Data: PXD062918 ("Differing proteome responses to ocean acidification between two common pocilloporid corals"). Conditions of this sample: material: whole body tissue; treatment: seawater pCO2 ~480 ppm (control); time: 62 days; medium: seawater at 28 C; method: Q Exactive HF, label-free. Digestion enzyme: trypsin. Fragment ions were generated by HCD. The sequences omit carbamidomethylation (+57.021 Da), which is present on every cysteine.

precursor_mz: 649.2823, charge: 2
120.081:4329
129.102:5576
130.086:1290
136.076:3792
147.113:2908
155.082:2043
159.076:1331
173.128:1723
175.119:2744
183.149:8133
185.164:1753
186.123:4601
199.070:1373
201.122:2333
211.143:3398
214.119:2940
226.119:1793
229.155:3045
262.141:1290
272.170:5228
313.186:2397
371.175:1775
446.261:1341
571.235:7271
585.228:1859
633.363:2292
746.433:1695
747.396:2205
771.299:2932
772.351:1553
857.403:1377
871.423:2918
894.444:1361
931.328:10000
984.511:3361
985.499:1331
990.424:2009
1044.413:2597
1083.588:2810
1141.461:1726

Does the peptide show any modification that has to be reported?
None.

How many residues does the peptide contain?
11 residues long.

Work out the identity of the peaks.
147.113: y(1) +K | 262.141: y(2) +D | 585.228: y(4) +YC | 771.299: y(6) +AD | 931.328: y(7) +C | 1044.413: y(8) +I | 1141.461: y(9) +P | 571.235: y(9)(2+) | 130.086: y(1)-NH3 | 129.102: a(2) | 371.175: internal-PIC | 136.076: imm Y

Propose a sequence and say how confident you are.
GVPICADYCDK
Confidence: 99%
Not ruled out: none

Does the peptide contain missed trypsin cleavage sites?
Zero.